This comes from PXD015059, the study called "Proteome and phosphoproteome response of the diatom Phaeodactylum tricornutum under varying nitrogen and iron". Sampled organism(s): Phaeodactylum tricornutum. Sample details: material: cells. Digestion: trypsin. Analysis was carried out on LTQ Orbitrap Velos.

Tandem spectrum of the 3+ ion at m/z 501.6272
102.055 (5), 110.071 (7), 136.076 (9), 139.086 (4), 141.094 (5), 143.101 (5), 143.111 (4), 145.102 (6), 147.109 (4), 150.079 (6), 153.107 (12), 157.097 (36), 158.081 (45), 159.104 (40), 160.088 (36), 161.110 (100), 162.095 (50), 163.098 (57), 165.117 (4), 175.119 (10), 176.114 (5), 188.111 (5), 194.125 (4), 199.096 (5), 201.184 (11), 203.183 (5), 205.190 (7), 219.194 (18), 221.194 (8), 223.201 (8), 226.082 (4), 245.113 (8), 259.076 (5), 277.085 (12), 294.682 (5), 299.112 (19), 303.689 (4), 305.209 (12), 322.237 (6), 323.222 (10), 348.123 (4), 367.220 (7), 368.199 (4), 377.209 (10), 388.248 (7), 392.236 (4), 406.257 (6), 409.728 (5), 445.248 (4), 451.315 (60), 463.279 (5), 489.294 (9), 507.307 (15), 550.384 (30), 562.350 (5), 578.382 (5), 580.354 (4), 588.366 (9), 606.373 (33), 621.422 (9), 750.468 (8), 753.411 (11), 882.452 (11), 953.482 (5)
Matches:
  (itraq8)-TTVM(ox)Q(deam)AVK(itraq8): high, 99%
PTMs: an iTRAQ 8-plex tag on the N-terminus, oxidation on M4, deamidation on Q5 and an iTRAQ 8-plex tag on K8
Calculated mass: 1501.8635 Da
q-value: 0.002
Species: Phaeodactylum tricornutum
Order not fixed by the main ion series: none
Ion assignments:
- 451.315: y1
- 550.384: y2
- 621.422: y3
- 750.468: y4
- 406.257: b1
- 507.307: b2
- 606.373: b3
- 753.411: b4
- 882.452: b5
- 953.482: b6
- 367.220: y4-NH3^2+
- 489.294: b2-H2O
- 588.366: b3-H2O
- 578.382: a3
- 348.123: internal M(ox)Q(deam)A
- 305.209: whole tag